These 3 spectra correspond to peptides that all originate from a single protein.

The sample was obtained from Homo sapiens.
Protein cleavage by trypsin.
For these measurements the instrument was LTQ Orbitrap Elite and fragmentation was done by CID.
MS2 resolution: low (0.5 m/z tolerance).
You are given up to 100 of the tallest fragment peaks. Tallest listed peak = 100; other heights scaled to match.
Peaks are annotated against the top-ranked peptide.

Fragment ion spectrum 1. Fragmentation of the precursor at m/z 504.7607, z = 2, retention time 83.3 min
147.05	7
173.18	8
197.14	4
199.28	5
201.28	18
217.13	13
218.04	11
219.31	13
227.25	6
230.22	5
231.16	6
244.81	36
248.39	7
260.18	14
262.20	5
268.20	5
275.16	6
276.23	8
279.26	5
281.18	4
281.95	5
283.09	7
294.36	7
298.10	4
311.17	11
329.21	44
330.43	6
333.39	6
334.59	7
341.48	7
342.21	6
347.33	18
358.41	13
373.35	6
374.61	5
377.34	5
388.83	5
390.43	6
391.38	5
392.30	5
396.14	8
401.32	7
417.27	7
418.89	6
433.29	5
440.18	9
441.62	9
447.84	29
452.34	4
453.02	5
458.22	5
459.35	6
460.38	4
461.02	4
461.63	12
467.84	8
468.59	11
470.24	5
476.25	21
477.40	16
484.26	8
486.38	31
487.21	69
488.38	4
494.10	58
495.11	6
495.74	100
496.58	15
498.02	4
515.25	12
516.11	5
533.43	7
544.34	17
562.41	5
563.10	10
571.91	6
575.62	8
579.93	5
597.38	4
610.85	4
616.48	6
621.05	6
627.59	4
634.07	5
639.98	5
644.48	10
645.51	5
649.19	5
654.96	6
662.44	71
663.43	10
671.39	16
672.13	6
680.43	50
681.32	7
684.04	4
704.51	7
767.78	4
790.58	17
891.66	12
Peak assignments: y2 +TV = 219.31, y4 +GA = 347.33, y5 +F = 494.10, y6 +W = 680.43, b2 +SL = 201.28, b3 +Q = 329.21, b4 +W = 515.25, b5 +F = 662.44, b7 +GA = 790.58, b8 +T = 891.66, b3-H2O = 311.17, b5-H2O = 644.48, a2 = 173.18, precursor-H2O 2+ = 495.74, y5 M+1 = 495.11, b4 M+1 = 516.11, b5 M+1 = 663.43, y6 M+1 = 681.32
Candidate peptides:
1. SLQWFGATV: firm

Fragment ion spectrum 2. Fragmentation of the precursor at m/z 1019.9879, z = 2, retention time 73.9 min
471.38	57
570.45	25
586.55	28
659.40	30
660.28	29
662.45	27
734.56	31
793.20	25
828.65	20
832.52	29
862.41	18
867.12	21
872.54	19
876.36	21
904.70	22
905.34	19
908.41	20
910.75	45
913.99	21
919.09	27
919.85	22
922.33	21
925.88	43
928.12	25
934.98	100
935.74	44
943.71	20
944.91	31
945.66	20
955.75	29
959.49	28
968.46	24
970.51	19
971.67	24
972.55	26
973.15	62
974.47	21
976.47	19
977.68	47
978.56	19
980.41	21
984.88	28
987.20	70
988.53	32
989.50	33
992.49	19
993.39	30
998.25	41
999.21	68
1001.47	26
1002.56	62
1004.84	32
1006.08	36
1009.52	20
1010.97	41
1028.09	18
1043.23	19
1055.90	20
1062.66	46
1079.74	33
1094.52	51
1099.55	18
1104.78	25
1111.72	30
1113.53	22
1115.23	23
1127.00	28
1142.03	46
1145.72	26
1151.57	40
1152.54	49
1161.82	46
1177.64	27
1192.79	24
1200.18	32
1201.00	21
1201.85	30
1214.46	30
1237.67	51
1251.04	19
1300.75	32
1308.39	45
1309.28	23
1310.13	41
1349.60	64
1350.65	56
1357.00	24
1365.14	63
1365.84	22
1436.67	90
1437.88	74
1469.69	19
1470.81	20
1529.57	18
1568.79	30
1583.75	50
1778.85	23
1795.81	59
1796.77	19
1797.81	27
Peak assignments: y5 = 471.38, y6 +V = 570.45, y8 +DF = 832.52, y10 +TE = 1062.66, y11 +D = 1177.64, y13 +GD = 1349.60, y14 +S = 1436.67, y15 +F = 1583.75, y18 2+ +VGE = 934.98, y19 2+ +A = 970.51, b9 = 862.41, b14 = 1469.69, b15 +V = 1568.79, b18 +AGV = 1795.81, b10-H2O = 959.49, a7 = 662.45, precursor-H2O 2+ = 1010.97, y13 M+1 = 1350.65, b14 M+1 = 1470.81, b18 M+1 = 1796.77
Candidate peptides:
1. VAVGEFSGDDTEDFVAGVPK: firm

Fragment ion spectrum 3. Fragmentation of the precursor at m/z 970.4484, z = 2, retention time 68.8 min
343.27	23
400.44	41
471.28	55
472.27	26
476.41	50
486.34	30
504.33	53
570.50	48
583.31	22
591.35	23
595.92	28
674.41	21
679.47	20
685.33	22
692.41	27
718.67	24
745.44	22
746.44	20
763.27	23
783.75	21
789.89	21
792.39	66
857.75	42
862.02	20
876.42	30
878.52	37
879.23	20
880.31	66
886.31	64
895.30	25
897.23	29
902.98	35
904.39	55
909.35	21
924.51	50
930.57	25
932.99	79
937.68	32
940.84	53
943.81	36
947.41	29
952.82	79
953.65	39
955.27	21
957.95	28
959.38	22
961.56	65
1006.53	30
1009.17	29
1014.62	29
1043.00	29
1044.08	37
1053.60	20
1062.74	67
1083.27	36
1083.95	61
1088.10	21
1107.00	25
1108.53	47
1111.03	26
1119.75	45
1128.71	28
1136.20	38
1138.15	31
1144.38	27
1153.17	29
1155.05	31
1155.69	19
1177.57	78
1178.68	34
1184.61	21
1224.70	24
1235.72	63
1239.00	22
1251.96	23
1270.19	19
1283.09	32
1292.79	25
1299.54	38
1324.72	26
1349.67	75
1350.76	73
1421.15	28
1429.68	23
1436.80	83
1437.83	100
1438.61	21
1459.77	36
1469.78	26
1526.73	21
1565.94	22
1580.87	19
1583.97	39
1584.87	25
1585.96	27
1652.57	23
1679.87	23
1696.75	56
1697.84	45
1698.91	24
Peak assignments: y3 +VPK = 343.27, y4 +G = 400.44, y5 +A = 471.28, y6 +V = 570.50, y10 = 1062.74, y11 +D = 1177.57, y12 +D = 1292.79, y13 +G = 1349.67, y14 +S = 1436.80, y15 +F = 1583.97, y15 2+ = 792.39, b5 = 504.33, b6 +S = 591.35, b8 +GD = 763.27, b9 +D = 878.52, b11 +TE = 1108.53, b14 +DFV = 1469.78, b17 +AGV = 1696.75, b5-H2O = 486.34, b8-H2O = 745.44, y11 M+1 = 1178.68, y13 M+1 = 1350.76, y15 M+1 = 1584.87, b17 M+1 = 1697.84
Candidate peptides:
1. AVGEFSGDDTEDFVAGVPK: firm

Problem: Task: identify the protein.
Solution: Integrin alpha-5 (ITGA5, P08648).

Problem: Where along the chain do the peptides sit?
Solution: SLQWFGATV (138-146), VAVGEFSGDDTEDFVAGVPK (276-295), AVGEFSGDDTEDFVAGVPK (277-295).

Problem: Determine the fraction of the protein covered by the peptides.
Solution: The sequence coverage is 29 of 1049 residues, equal to 3%.